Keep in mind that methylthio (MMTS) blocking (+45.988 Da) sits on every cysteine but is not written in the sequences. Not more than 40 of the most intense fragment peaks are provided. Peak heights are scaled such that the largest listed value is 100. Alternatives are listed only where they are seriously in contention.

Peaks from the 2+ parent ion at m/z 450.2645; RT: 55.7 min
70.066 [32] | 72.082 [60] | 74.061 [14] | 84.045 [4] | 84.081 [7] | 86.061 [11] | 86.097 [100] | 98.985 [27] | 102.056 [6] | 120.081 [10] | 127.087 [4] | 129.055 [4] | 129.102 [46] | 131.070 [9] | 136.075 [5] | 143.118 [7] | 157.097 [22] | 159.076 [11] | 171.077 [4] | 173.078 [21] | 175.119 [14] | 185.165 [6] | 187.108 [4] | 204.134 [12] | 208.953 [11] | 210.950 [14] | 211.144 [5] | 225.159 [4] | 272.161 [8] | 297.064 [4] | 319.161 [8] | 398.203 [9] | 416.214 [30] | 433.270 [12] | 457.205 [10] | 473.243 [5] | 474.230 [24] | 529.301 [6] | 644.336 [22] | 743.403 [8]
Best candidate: TGIVLPN(deam)GK
Probability correct: 0.99
Mods: deamidation on N7
Mass error: +2.3 ppm
Backbone bonds with an ion: 6 of 8
Source protein: Microtubule-associated protein 1A (MAP1A, P78559)
Taxon: Homo sapiens
Measured neutral mass: 898.514 Da
Stretches of unproven order: T1-G2, G8-K9
Peak assignments:
70.066 imm(P)
72.082 imm(V)
74.061 a1
84.081 imm(K-NH3)
86.097 imm(L/I)
129.102 y1-H2O
159.076 b2
187.108 y2-NH3
204.134 y2
211.144 LP internal
272.161 b3
319.161 y3
398.203 y4-H2O
416.214 y4
529.301 y5

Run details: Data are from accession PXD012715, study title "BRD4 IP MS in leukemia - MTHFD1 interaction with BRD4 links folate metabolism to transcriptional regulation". Sample from Homo sapiens. Conditions of this sample: material: nuclear extract of leukemia cells; treatment: IgG control pull-down; extract: BRD4 immunopurification, on-bead digest. Proteolysis: trypsin. Fragmentation by HCD; spectra measured on Q Exactive.